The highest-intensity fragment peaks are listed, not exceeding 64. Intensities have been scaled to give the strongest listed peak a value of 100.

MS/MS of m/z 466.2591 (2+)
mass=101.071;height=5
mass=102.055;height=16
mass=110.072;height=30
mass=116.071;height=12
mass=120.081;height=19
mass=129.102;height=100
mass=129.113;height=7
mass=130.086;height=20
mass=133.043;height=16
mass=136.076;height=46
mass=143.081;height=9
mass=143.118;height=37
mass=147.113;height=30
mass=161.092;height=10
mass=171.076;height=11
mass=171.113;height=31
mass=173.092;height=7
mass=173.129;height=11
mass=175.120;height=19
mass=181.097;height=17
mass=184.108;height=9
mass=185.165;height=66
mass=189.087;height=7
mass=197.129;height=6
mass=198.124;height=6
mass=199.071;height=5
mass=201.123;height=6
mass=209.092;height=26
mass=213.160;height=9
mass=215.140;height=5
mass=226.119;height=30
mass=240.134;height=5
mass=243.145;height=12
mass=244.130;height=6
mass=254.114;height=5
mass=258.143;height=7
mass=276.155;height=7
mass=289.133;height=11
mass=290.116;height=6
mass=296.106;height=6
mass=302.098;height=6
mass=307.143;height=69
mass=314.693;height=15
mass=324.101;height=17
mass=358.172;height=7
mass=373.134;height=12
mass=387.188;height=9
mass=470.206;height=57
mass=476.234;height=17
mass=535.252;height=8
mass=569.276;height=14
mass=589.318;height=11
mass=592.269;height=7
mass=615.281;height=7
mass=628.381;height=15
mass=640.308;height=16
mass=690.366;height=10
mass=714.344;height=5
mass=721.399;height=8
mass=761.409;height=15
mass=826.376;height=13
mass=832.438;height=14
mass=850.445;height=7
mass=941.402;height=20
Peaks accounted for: y1 +K (147.113), y2 +E (276.155), y4 +AE (476.234), y5 +I (589.318), y6 +T (690.366), y7 +A (761.409), y8 +A (832.438), b2 +VA (171.113), y1-H2O (129.102), y1-NH3 (130.086), y2-H2O (258.143), y3-H2O (387.188), a2 (143.118), immonium E (102.055)
Candidates, best first:
- VAATIAEEK | 99%
Monoisotopic mass: 930.5022 Da
Error: +1.5 ppm
Share of listed intensity explained: 30%
Bonds covered: 7 of 8
From protein: Xylose isomerase (DPMN_174955, A0A9D4E6C1)
Residues: 135-143
Observed mass: 930.504 Da
Order not shown by the fragments: A6-E7
Probably co-isolated: LVNKDGEAVYC(cam)K/3 at m/z 465.90, with b2 (213.160), y2 (307.143), y3 (470.206), y4 (569.276), y5 (640.308), y7 (826.376), y8 (941.402)

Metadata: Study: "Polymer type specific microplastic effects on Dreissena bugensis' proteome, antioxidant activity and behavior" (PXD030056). Species of origin: Dreissena rostriformis bugensis. Conditions of this sample: material: digestive gland. Digested with trypsin. The instrument was Q Exactive HF-X.